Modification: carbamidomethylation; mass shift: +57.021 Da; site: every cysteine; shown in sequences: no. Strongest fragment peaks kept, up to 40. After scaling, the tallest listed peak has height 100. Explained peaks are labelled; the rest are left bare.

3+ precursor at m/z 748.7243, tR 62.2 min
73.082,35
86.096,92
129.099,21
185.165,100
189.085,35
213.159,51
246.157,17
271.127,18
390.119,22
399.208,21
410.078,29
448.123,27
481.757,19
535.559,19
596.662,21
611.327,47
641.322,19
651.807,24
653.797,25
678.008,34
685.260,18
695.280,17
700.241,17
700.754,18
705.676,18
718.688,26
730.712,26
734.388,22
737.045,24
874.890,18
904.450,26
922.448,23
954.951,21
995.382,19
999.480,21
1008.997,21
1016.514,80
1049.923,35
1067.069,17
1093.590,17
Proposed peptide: unidentified

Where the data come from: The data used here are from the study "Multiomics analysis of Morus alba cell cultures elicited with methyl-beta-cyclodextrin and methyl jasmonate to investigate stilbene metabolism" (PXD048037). The sample is from Morus alba. Sample details: material: suspension culture cells; extract: total protein, phenol extraction, tryptic digest. Cleaved with trypsin. Data were collected with CID fragmentation on 6550 iFunnel Q-TOF LC/MS.